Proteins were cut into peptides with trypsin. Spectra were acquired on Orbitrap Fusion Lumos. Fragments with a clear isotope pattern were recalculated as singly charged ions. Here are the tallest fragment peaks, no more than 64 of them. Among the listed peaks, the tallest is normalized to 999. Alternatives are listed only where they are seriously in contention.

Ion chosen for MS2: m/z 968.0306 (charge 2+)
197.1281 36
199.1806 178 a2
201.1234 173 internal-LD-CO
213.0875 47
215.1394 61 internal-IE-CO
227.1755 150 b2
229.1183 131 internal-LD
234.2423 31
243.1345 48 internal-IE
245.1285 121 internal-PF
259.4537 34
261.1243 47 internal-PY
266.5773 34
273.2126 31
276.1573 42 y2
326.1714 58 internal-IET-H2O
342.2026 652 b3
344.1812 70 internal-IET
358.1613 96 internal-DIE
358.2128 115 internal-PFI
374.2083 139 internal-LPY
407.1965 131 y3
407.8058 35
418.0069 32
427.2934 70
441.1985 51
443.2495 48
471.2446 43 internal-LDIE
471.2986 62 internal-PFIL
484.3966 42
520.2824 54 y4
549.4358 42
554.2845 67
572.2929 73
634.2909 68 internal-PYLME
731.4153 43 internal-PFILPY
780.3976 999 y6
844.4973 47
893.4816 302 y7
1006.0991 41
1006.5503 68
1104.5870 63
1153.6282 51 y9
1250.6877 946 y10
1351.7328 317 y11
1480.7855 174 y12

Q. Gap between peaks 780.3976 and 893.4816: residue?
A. Difference 113.0840, in line with leucine or isoleucine (L/I) (residue mass 113.0841).

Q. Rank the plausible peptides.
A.
* LLDIETPFILPYLMEK (firm)

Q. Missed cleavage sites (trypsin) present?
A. There are none.

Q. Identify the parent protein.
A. Nucleoporin NUP170 (NUP170, P38181), residues 1174 to 1189.